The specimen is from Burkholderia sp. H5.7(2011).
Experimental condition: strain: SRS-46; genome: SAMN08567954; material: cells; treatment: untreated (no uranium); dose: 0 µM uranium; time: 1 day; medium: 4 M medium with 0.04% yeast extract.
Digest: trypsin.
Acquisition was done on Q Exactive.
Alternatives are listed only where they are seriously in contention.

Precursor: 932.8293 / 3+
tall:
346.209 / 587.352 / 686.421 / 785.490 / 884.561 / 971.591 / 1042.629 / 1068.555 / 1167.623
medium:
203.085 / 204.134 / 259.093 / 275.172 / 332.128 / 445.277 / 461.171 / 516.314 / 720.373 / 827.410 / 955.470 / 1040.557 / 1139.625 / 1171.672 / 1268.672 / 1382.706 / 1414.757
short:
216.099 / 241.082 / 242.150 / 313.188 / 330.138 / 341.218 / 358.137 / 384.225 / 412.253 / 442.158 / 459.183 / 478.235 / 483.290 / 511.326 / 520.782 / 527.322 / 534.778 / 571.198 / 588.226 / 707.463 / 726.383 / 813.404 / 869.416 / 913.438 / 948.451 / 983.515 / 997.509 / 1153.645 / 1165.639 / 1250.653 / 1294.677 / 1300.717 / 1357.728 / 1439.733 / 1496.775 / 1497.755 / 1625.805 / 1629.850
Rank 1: AMEEPLRQIVTNGGEEASVVVAAVAAGK
P(correct): 99%
Theoretical neutral mass: 2795.4487 Da
Explained intensity: 87%
Peak annotations:
y(2): 204.134
y(3): 275.172
y(4): 346.209
y(5): 445.277
y(6): 516.314
y(7): 587.352
y(8): 686.421
y(9): 785.490
y(10): 884.561
y(11): 971.591
y(12): 1042.629
y(13): 1171.672
y(14): 1300.717
y(15): 1357.728
y(16): 1414.757
y(18): 1629.850
b(2): 203.085
b(3): 332.128
b(4): 461.171
b(7): 827.410
b(8): 955.470
b(8)++: 478.235
b(9): 1068.555
b(9)++: 534.778
b(10): 1167.623
b(11): 1268.672
b(12): 1382.706
b(13): 1439.733
b(13)++: 720.373
b(15): 1625.805
b(15)++: 813.404
b(17)++: 913.438
b(11)-H2O: 1250.653
b(16)-NH3++: 869.416
b(18)-NH3++: 948.451
a(9): 1040.557
a(10): 1139.625
internal-TN: 216.099
internal-EE-H2O: 241.082
internal-QI: 242.150
internal-EE: 259.093
internal-AAVA: 313.188
internal-QIV: 341.218
internal-NGGE: 358.137